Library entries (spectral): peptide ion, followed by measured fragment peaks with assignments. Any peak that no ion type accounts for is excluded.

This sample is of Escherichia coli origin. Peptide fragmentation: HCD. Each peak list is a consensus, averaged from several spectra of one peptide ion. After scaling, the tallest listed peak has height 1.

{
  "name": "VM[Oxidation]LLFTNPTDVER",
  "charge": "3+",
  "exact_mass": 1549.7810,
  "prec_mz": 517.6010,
  "ms2": [[120.080,1.00,"F immonium"],[175.118,0.42,"y1"],[183.113,0.10,"b2-CH4SO"],[247.110,0.36,"b2"],[358.680,0.44,"y6^2"],[360.194,0.35,"b3"],[403.228,0.35,"y3"],[473.278,0.26,"b4"],[619.302,0.42,"y5"],[698.349,0.25,"y6-H2O"],[716.353,0.79,"y6"]]
}
Conf.: 0.99

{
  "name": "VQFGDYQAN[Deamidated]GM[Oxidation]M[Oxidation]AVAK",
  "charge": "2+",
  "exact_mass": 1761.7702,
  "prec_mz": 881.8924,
  "ms2": [[101.071,0.08,"Q immonium"],[129.102,0.18,"y1-H2O"],[136.075,0.13,"Y immonium"],[147.113,0.18,"y1"],[200.140,0.14,"a2"],[211.107,0.31,"b2-NH3"],[218.151,0.30,"y2"],[228.134,1.00,"b2"],[320.125,0.20,"int(FGD)"],[375.203,0.09,"b3"],[535.293,0.11,"y5"],[547.249,0.10,"b5"],[675.348,0.16,"y7-CH4SO"],[739.347,0.17,"y7"],[790.371,0.25,"y8-CH4SO"],[854.372,0.43,"y8"],[861.414,0.25,"y9-CH4SO"],[925.406,0.49,"y9"],[1036.442,0.14,"y10-NH3"],[1053.473,0.09,"y10"],[1054.477,0.11,"y10 iso1"],[1535.632,0.15,"y14"],[1536.658,0.11,"y14 iso1"]]
}
Conf.: 0.99

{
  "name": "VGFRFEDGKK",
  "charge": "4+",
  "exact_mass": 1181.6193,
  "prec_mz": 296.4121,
  "ms2": [[84.045,0.09,"E-H2O immonium"],[84.081,0.52,"K-NH3 immonium"],[88.040,0.03,"D immonium"],[101.108,0.02,"K immonium"],[102.055,0.14,"E immonium"],[112.087,0.06,"R-NH3 immonium"],[120.081,1.00,"F immonium"],[129.102,0.75,"a2"],[129.594,0.06,"y2-NH3^2"],[130.087,0.22,"y1-NH3"],[138.108,0.03,"y2^2"],[147.113,0.28,"y1"],[157.097,0.03,"b2"],[158.105,0.04,"y3-NH3^2"],[166.618,0.66,"y3^2"],[177.102,0.45,"int(GF-CO)"],[186.124,0.14,"int(GK)"],[205.097,0.04,"int(GF)"],[224.132,0.06,"y4^2"],[258.181,0.03,"y2-NH3"],[275.208,0.04,"y2"],[279.648,0.03,"y5-H2O^2"],[301.151,0.03,"int(DGK)"],[332.229,0.21,"y3"],[342.850,0.07,"y8^3"],[361.198,0.23,"int(GFR)"],[361.858,0.11,"y9^3"],[362.195,0.11,"y9^3 iso1"],[429.248,0.02,"y4-H2O"],[431.234,0.09,"y7-H2O^2"],[433.220,0.05,"int(RFE)"],[440.238,0.22,"y7^2"],[447.256,0.18,"y4"],[451.245,0.03,"int(FRF)"],[508.266,0.08,"int(GFRF)"],[513.773,0.08,"y8^2"],[548.247,0.09,"int(RFED)"],[558.291,0.04,"y5-H2O"],[576.300,0.03,"y5"],[580.288,0.03,"int(FRFE)"]]
}
Conf.: 0.99

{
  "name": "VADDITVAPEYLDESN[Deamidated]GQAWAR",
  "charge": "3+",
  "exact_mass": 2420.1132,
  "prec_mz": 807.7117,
  "ms2": [[136.076,1.00,"Y immonium"],[143.118,0.23,"a2"],[158.093,0.20,"y1-NH3"],[159.092,0.24,"W immonium"],[171.113,0.30,"b2"],[175.119,0.51,"y1"],[246.156,0.42,"y2"],[286.140,0.15,"b3"],[298.139,0.25,"int(APE)"],[302.098,0.23,"int(ADD)"],[390.168,0.40,"int(PEY)"],[401.166,0.39,"b4"],[415.189,0.14,"int(ADDI)"],[432.235,0.30,"y3"],[503.270,0.31,"y4"],[597.287,0.29,"b6-H2O"],[618.279,0.27,"int(PEYLD)"],[631.334,0.20,"y5"],[688.354,0.75,"y6"],[689.346,0.29,"y6 iso1"],[767.389,0.24,"b8-H2O"],[803.380,0.80,"y7"],[818.867,0.14,"y14^2"],[819.366,0.17,"y14^2 iso1"],[890.416,0.87,"y8"],[1019.455,0.31,"y9"],[1134.481,0.65,"y10"]]
}
Conf.: 0.99

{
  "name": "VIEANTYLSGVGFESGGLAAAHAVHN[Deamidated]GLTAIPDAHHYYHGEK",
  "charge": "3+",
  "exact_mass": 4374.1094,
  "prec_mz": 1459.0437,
  "ms2": [[110.072,0.14,"H immonium"],[185.165,0.49,"a2"],[209.139,0.14,"int(VH-CO)"],[213.159,0.46,"b2"],[237.135,0.21,"int(VH)"],[287.134,0.08,"int(ANT)"],[315.129,0.10,"int(EAN)"],[333.177,0.14,"y3"],[342.202,0.35,"b3"],[343.201,0.10,"int(GLTA)"],[413.239,0.19,"b4"],[416.177,0.09,"int(EANT)"],[470.234,0.21,"y4"],[527.282,0.14,"b5"],[610.318,0.21,"b6-H2O"],[611.307,0.16,"b6-NH3"],[628.329,0.29,"b6"],[633.297,0.22,"y5"],[677.298,0.08,"y11^2"],[773.381,0.29,"b7-H2O"],[774.369,0.36,"b7-NH3"],[791.393,0.26,"b7"],[796.359,0.20,"y6"],[886.466,0.12,"b8-H2O"],[887.454,0.27,"b8-NH3"],[904.479,0.16,"b8"],[904.937,0.42,"y16^2"],[933.420,0.29,"y7"],[962.453,0.21,"y17^2"],[974.489,0.12,"b9-NH3"],[1030.982,0.16,"y18^2"],[1031.488,0.27,"b10-NH3"],[1070.481,0.13,"y8"],[1080.520,0.09,"y19^2"],[1130.572,0.11,"b11-NH3"],[1141.517,0.62,"y9"],[1147.598,0.12,"b11"],[1184.574,0.11,"y21^2"],[1220.075,0.09,"y22^2"],[1335.584,0.09,"y11-H2O"],[1353.596,0.89,"y11"],[1404.683,0.10,"y27^2"],[1449.665,0.38,"y12-NH3"],[1450.648,0.30,"y12-NH3 iso1"],[1453.354,0.32,"precursor-NH3^3"],[1466.690,0.09,"y12"],[1467.695,0.09,"y12 iso1"],[1504.226,0.09,"y29-NH3^2"],[1512.733,0.25,"y29^2"],[1577.744,0.10,"y30-NH3^2"],[1605.746,0.08,"y31-H2O^2"],[1614.752,0.46,"y31^2"],[1615.251,1.00,"y31^2 iso1"],[1663.813,0.19,"b17-H2O"],[1664.779,0.32,"b17-NH3"],[1684.288,0.09,"y33-NH3^2"],[1692.793,0.24,"y33^2"],[1693.295,0.57,"y33^2 iso1"],[1727.804,0.13,"y34-NH3^2"],[1736.307,0.32,"y34^2"],[1736.809,0.83,"y34^2 iso1"],[1776.867,0.10,"b18-H2O"],[1792.846,0.18,"y35^2"],[1793.349,0.46,"y35^2 iso1"],[1808.880,0.61,"y16"],[1923.919,0.15,"y17"],[1924.899,0.19,"y37^2"]]
}
Conf.: 0.99